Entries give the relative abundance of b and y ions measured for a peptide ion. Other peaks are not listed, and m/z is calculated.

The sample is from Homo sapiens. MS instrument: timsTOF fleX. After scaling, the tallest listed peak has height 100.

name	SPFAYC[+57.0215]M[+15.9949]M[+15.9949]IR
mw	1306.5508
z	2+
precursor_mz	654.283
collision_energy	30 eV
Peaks
566.261 ... 100 = b(5)
742.304 ... 70 = y(5)
905.368 ... 88 = y(6)
976.405 ... 69 = y(7)
1123.473 ... 14 = y(8)

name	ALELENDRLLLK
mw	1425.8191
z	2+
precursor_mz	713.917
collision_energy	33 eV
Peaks
757.493 ... 52 = y(6)
785.368 ... 67 = b(7)
871.536 ... 100 = y(7)
1000.579 ... 83 = y(8)
1054.553 ... 43 = b(9)
1113.663 ... 50 = y(9)
1167.637 ... 72 = b(10)
1242.705 ... 85 = y(10)

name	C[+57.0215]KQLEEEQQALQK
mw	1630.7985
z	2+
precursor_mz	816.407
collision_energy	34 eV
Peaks
388.255 ... 30 = y(3)
417.191 ... 69 = b(3)
530.276 ... 55 = b(4)
659.318 ... 46 = b(5)
844.452 ... 23 = y(7)
917.403 ... 40 = b(7)
973.495 ... 20 = y(8)
1045.462 ... 66 = b(8)
1102.537 ... 27 = y(9)
1173.521 ... 100 = b(9)
1215.622 ... 26 = y(10)

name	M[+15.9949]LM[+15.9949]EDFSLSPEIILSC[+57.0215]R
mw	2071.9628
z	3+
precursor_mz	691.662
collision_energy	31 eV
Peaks
494.268 ... 100 = y(8)^2
537.784 ... 41 = y(9)^2
648.350 ... 68 = y(5)
652.232 ... 83 = b(5)
761.434 ... 15 = y(6)
886.332 ... 65 = b(7)
987.529 ... 73 = y(8)
1086.448 ... 76 = b(9)

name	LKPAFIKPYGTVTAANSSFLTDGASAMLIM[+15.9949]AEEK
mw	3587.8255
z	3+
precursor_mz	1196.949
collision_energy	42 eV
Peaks
476.235 ... 49 = y(4)
623.271 ... 66 = y(5)
670.429 ... 19 = b(6)
736.355 ... 25 = y(6)
849.439 ... 55 = y(7)
880.491 ... 74 = b(17)^2
1051.516 ... 33 = y(9)
1226.150 ... 100 = b(24)^2
1266.607 ... 22 = y(12)
1269.666 ... 19 = b(25)^2
1305.184 ... 36 = b(26)^2
1381.634 ... 32 = y(13)
1483.788 ... 29 = b(29)^2